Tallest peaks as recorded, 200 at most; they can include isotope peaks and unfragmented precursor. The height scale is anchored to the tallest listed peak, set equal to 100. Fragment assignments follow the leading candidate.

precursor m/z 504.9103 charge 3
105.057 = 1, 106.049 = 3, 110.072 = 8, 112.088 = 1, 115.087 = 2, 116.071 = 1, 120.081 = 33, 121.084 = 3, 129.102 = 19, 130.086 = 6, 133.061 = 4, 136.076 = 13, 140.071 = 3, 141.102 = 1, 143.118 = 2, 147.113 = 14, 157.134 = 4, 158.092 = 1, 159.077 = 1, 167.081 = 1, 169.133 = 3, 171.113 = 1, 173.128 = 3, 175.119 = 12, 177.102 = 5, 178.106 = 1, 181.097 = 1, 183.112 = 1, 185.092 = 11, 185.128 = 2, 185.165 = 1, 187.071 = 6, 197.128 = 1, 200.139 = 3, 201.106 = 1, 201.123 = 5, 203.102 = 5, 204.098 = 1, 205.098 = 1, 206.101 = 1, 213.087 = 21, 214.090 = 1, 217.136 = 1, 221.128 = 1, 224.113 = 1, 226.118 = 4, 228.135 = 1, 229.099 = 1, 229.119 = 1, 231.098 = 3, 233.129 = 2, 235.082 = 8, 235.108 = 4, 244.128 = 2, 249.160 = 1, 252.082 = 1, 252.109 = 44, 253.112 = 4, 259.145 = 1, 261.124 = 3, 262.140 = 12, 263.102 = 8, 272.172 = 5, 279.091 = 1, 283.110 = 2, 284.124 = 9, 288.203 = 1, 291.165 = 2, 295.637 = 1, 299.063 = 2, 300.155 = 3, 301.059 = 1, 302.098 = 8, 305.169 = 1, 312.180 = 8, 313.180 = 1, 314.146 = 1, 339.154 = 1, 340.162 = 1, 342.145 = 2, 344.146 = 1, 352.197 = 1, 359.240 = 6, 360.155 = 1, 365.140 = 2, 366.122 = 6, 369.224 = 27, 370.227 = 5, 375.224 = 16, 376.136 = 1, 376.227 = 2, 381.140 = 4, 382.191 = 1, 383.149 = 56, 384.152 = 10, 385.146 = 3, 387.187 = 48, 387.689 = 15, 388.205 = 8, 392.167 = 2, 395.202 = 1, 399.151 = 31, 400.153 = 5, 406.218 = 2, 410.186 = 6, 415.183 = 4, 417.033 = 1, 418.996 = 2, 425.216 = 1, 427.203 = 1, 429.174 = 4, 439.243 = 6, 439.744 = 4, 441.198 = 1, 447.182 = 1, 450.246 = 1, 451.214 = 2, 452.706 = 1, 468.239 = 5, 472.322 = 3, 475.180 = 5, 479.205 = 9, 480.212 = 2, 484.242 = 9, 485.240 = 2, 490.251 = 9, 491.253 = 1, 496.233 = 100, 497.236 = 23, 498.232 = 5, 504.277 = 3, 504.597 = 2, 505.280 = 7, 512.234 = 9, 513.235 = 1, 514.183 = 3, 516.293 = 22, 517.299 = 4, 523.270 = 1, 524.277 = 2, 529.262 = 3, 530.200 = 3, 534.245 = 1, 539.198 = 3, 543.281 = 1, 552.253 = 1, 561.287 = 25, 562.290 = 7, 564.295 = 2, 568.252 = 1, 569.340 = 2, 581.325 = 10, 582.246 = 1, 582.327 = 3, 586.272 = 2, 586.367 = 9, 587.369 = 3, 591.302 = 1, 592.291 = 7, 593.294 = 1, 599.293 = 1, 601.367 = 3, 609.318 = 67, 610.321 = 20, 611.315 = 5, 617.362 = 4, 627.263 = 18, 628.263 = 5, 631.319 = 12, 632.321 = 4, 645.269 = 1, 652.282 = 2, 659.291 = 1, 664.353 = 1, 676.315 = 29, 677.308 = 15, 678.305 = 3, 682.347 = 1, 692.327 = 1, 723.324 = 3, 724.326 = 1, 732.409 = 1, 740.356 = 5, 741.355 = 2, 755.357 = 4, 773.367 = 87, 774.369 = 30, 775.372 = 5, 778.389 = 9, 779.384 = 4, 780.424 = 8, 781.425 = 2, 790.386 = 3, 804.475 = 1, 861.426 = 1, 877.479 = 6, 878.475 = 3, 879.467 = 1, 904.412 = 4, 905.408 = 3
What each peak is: 110.072 (immonium H) | 129.102 (y1-H2O) | 130.086 (y1-NH3) | 147.113 (y1) | 159.077 (int(DA-CO)) | 185.092 (int(PD-CO)) | 187.071 (int(DA)) | 201.106 (int(MP-CO)) | 201.123 (int(DL-CO)) | 213.087 (int(PD)) | 214.090 (int(PD) M+1) | 224.113 (a2) | 229.099 (int(MP)) | 229.119 (int(DL)) | 235.082 (b2-NH3) | 244.128 (y2-H2O) | 252.109 (b2) | 253.112 (b2 M+1) | 262.140 (y2) | 284.124 (int(PDA)) | 300.155 (int(ADL)) | 302.098 (int(DAD)) | 344.146 (int(DLD)) | 365.140 (b3-H2O) | 366.122 (b3-NH3) | 375.224 (y3) | 376.227 (y3 M+1) | 382.191 (int(HML)) | 383.149 (b3) | 384.152 (b3 M+1) | 387.187 (y7 2+) | 387.689 (y7 2+ M+1) | 399.151 (int(PDAD)) | 400.153 (int(PDAD) M+1) | 415.183 (int(DADL)) | 452.706 (y8 2+) | 468.239 (a4) | 479.205 (b4-NH3) | 480.212 (b4-NH3 M+1) | 490.251 (y4) | 491.253 (y4 M+1) | 496.233 (b4) | 497.236 (b4 M+1) | 512.234 (int(PDADL)) | 513.235 (int(PDADL) M+1) | 543.281 (y5-H2O) | 561.287 (y5) | 562.290 (y5 M+1) | 581.325 (a5) | 582.327 (a5 M+1) | 591.302 (b5-H2O) | 592.291 (b5-NH3) | 593.294 (b5-NH3 M+1) | 609.318 (b5) | 610.321 (b5 M+1) | 627.263 (int(PDADLD)) | 628.263 (int(PDADLD) M+1) | 659.291 (y6-NH3) | 676.315 (y6) | 740.356 (b6) | 741.355 (b6 M+1) | 755.357 (y7-H2O) | 773.367 (y7) | 774.369 (y7 M+1) | 775.372 (y7 M+2) | 904.412 (y8) | 905.408 (y8 M+1)
Matches:
1) NHMLIMPDADLDK: 0.99
Modified residues: none | Formula: C64H105N17O21S2 | Calculated monoisotopic mass: 1511.7112 Da | Matched intensity: 65% | Bonds covered: 11 of 12 | Source protein: methylmalonate-semialdehyde dehydrogenase (CoA acylating) (Pden_4479, A1BAJ9) | Protein positions: 252-264 | Organism: Paracoccus denitrificans | Order taken from the database: N1-H2

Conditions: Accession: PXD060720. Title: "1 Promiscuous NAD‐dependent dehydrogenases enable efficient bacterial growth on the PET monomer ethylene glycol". The sample was obtained from Paracoccus denitrificans SD1. Cell pellets lysed in detergent with heat and sonication, reduced (TCEP), alkylated (iodoacetamide), SP3 cleanup and tryptic digest, C18 desalting; nanoLC C18 reversed-phase, Orbitrap, data-independent acquisition. Proteolytic enzyme: trypsin. The instrument in this experiment was Orbitrap Exploris 480; ions were fragmented by HCD.